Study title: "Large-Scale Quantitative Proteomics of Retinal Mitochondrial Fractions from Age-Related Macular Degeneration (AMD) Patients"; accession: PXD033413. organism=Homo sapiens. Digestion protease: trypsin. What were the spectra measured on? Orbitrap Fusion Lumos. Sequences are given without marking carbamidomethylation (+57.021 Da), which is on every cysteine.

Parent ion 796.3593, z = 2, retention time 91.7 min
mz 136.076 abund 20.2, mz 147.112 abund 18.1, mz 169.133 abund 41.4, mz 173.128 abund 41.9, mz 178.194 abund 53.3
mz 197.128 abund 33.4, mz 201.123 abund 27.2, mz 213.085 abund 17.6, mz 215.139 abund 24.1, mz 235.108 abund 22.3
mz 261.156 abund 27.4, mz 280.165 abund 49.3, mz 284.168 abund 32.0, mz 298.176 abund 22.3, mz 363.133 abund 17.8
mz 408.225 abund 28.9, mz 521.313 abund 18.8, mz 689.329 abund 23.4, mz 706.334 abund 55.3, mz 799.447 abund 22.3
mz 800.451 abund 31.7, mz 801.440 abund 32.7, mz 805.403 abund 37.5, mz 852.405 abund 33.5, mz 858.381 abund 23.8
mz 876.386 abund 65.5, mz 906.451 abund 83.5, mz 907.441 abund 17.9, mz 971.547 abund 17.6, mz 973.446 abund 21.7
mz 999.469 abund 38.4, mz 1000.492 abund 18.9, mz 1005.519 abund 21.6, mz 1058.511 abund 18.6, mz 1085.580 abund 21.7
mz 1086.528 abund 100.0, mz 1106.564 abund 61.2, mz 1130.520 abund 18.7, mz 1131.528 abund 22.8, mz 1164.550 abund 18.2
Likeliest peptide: VTNM(+15.99)MFSEDLFNK
Match probability: 95%
Alternative assignments: none
Molecular formula: C69H106N16O23S2 | Error: -1.1 ppm | Cleavages seen: 8 of 12 | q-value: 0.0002 | Source protein: Interphotoreceptor matrix proteoglycan 2 (IMPG2, Q9BZV3) | Protein positions: 907-919 | Taxon: Homo sapiens | Order not fixed by the main ion series: V1-T2, N3-M4, S7-D9
Annotation: 173.128 (a2); 999.469 (y8); 852.405 (y7); 408.225 (y3); 261.156 (y2); 201.123 (b2); 1131.528 (y9 M+1); 521.313 (y4); 1130.520 (y9); 147.112 (y1)
Looks chimeric with: EIYFHGEPIPVTVTVTNNTEK (3+, m/z 796.74): 706.334 (y6); 805.403 (y7); 876.386 (b7); 906.451 (y8); 973.446 (b8); 1005.519 (y9); 1086.528 (b9); 1106.564 (y10)